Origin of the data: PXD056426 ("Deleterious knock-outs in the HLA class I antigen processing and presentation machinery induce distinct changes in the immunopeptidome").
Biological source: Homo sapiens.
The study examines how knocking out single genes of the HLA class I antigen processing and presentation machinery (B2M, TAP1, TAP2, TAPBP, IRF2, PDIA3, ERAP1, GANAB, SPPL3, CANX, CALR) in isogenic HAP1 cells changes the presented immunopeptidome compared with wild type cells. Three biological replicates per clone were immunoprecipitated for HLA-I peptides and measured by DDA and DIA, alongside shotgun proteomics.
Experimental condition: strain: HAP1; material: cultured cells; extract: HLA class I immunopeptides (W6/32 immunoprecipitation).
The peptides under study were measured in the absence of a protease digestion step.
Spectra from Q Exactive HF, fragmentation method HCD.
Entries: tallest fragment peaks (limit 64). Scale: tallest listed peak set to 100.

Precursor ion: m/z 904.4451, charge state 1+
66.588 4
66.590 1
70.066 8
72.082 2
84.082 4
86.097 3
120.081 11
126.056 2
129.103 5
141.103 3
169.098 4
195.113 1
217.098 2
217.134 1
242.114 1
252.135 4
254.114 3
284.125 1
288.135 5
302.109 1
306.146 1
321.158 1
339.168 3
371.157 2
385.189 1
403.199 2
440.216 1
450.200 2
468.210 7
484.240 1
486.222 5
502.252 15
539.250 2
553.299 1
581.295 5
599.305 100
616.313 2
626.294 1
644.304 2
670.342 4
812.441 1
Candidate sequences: {"FSAPPGSEL": "99%"}
Matched intensity: 80%
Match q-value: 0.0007
From protein: TCF3 fusion partner (TFPT, P0C1Z6)
Species: Homo sapiens
Precursor neutral mass: 903.438 Da
Residues the ladder does not order: F1-S2, P5-S7, E8-L9
Interpreted peaks:
* 70.07 = immonium P
* 86.10 = immonium L/I
* 120.08 = immonium F
* 141.10 = internal AP-CO
* 169.10 = internal AP
* 195.11 = internal PP
* 242.11 = internal PGS
* 252.14 = internal PPG
* 306.15 = b3
* 339.17 = internal PPGS
* 371.16 = internal PGSE
* 385.19 = b4-H2O
* 403.20 = b4
* 468.21 = internal PPGSE
* 484.24 = y5-H2O
* 502.25 = y5
* 581.30 = y6-H2O
* 599.31 = y6
* 616.31 = a7
* 626.29 = b7-H2O
* 644.30 = b7
* 670.34 = y7